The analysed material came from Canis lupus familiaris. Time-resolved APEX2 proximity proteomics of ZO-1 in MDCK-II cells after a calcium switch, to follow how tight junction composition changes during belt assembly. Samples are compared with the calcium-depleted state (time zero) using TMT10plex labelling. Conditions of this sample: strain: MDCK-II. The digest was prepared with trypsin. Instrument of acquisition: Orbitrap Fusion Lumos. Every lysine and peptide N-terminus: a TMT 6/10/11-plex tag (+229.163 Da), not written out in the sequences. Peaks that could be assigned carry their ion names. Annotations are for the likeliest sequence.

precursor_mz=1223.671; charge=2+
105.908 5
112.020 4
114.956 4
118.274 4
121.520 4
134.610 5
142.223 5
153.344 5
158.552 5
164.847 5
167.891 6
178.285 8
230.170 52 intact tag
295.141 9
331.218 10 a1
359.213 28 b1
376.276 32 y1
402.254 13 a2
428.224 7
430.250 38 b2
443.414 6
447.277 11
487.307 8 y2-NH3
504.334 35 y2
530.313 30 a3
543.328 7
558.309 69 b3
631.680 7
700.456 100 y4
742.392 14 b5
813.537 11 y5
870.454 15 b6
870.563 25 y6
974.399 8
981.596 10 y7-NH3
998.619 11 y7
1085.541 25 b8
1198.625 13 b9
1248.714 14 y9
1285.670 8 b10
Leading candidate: EAQPSQSQISYQGLPVQK (firm, 99%)
Chemical formula: C102[13C]8H178N26[15N]2O34 | Theoretical neutral mass: 2445.3269 Da | Share of listed intensity explained: 83% | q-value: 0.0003 | Precursor neutral mass: 2445.327 Da